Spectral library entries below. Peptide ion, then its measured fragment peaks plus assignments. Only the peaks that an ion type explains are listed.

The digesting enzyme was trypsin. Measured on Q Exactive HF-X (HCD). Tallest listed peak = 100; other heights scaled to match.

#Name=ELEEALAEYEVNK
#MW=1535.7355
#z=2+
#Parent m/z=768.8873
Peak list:
(102.057, 25.4) [a1+]
(129.104, 20.3) [y1-H2O+]
(130.088, 6.4) [y1-NH3+]
(136.078, 22.9) [immonium Y]
(147.115, 13.8) [y1+]
(185.131, 6.2) [internal AL]
(201.090, 13.0) [internal EA]
(215.142, 82.1) [a2+]
(225.126, 34.1) [b2-H2O+]
(241.085, 21.2) [internal EE-H2O]
(243.137, 43.2) [b2+]
(244.135, 7.4) [y2-NH3+]
(259.096, 41.1) [internal EE]
(261.159, 43.2) [y2+]
(293.117, 6.2) [internal EY]
(312.123, 20.1) [internal EEA-H2O]
(314.176, 9.2) [internal EAL]
(330.134, 35.0) [internal EEA]
(354.171, 30.4) [b3-H2O+]
(360.231, 22.3) [y3+]
(372.181, 19.9) [b3+]
(443.219, 11.1) [internal LEEA]
(483.213, 27.1) [b4-H2O+]
(489.273, 14.6) [y4+]
(493.201, 8.0) [internal AEYE]
(501.226, 6.4) [b4+]
(554.254, 33.5) [b5-H2O+]
(572.264, 18.0) [b5+]
(652.340, 37.2) [y5+]
(667.340, 7.1) [b6-H2O+]
(685.346, 5.4) [b6+]
(781.385, 40.5) [y6+]
(852.423, 100.0) [y7+]
(965.507, 54.2) [y8+]
(1036.545, 40.2) [y9+]
(1165.589, 28.2) [y10+]
(1294.637, 25.0) [y11+]
How sure: 99%

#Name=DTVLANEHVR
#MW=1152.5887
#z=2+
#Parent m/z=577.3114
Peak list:
(102.057, 30.5) [immonium E]
(158.095, 11.8) [y1-NH3+]
(175.122, 65.7) [y1+]
(189.089, 23.0) [a2+]
(199.075, 19.9) [b2-H2O+]
(217.085, 38.9) [b2+]
(298.145, 70.8) [b3-H2O+]
(316.156, 29.5) [b3+]
(411.253, 14.2) [y3+]
(419.735, 27.2) [y7++]
(469.274, 11.6) [y8++]
(654.341, 45.6) [y5+]
(725.378, 100.0) [y6+]
(838.465, 92.7) [y7+]
(937.530, 19.1) [y8+]
How sure: 99%

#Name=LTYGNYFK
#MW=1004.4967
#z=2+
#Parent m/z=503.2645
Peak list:
(120.083, 100.0) [immonium F]
(129.104, 65.7) [y1-H2O+]
(130.088, 27.5) [y1-NH3+]
(136.078, 71.8) [immonium Y]
(147.115, 47.7) [y1+]
(187.147, 63.6) [a2+]
(197.132, 16.1) [b2-H2O+]
(215.142, 41.5) [b2+]
(294.185, 14.9) [y2+]
(335.141, 24.8) [internal YGN]
(457.251, 11.0) [y3+]
(628.319, 35.0) [y5+]
(791.383, 64.8) [y6+]
(892.431, 37.2) [y7+]
How sure: 99%